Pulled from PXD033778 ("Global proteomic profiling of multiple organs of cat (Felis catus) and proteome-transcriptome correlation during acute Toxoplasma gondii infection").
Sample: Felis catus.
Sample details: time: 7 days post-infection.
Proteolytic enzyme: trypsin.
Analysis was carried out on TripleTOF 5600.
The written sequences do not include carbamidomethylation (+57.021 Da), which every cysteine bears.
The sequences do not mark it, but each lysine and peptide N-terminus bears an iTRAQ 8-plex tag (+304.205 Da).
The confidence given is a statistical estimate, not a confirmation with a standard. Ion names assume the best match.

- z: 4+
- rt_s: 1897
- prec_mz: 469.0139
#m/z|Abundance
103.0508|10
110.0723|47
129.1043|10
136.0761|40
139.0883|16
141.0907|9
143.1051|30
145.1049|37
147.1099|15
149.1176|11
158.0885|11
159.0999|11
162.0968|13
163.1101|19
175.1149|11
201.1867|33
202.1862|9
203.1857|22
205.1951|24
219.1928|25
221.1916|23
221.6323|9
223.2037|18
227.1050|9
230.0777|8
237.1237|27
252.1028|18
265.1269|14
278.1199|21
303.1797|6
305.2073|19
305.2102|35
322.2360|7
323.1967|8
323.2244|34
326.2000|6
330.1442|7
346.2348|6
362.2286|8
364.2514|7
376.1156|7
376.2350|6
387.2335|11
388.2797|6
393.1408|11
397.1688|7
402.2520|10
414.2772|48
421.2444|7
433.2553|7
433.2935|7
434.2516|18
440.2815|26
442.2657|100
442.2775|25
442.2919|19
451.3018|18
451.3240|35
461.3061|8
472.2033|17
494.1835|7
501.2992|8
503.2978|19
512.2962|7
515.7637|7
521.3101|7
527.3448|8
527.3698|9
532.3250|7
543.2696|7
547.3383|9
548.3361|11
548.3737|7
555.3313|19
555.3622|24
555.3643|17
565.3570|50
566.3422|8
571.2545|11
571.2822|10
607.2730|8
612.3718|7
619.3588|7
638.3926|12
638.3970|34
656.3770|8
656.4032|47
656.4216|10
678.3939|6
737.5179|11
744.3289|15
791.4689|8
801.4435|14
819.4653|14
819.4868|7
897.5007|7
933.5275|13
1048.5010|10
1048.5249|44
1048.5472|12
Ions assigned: y1 +K 451.3240; y2 +N 565.3570; b1 +H 442.2657; b2 +L 555.3622; b3 +T 656.4032; b4 +Y 819.4653; b5 +N 933.5275; b6 +D 1048.5472; y2-17 548.3361; b3-18 638.3926; b4-18 801.4435; b6-18(2+) 515.7637; a1 414.2772; a2 527.3698; internal-YND 393.1408; immonium H 110.0723; immonium Y 136.0761
Likeliest peptide: HLTYNDFINK
Assignment confidence: 0.99
Modifications: only the fixed ones
Formula: C72[13C]14H133N21[15N]2O23
Theoretical neutral mass: 1872.0355 Da
Intensity explained: 30%
Bond coverage: 8 of 9
Neutral mass: 1872.026 Da
Order not shown by the fragments: F7-I8